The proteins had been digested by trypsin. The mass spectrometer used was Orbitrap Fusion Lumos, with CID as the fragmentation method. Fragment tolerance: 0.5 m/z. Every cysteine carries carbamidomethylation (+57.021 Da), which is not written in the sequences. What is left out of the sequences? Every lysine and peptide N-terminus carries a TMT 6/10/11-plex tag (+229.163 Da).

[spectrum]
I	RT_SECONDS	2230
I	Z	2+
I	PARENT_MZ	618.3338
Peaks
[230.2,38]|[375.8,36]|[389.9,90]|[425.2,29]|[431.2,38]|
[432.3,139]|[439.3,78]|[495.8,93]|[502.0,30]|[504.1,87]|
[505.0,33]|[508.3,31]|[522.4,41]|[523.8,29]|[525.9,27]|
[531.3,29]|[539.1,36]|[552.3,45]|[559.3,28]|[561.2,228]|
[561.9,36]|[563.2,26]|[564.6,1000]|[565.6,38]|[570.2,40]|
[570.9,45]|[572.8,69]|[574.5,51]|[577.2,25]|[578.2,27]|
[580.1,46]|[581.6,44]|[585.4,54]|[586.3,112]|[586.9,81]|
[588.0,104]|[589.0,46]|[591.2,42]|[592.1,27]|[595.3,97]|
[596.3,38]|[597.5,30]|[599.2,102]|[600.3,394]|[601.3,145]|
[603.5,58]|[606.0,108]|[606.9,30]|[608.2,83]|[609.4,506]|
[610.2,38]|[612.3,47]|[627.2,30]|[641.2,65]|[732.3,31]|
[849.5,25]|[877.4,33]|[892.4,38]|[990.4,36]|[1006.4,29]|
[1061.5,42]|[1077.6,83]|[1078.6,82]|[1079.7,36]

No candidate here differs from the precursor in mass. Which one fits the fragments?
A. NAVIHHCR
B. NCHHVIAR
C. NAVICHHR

Option B. Matched b and y ions: 5 for A, 12 for B and 5 for C.

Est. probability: 99%
Fragment assignments:
| m/z | ion |
|---|---|
| 389.9 | b4++ |
| 495.8 | b6++ |
| 504.1 | b2+ |
| 505.0 | b2+ isotope |
| 595.3 | y5+ |
| 596.3 | y5+ isotope |
| 609.4 | precursor-H2O++ |
| 641.2 | b3+ |
| 732.3 | y6+ |
| 877.4 | b5+ |
| 892.4 | y7+ |
| 990.4 | b6+ |
| 1061.5 | b7+ |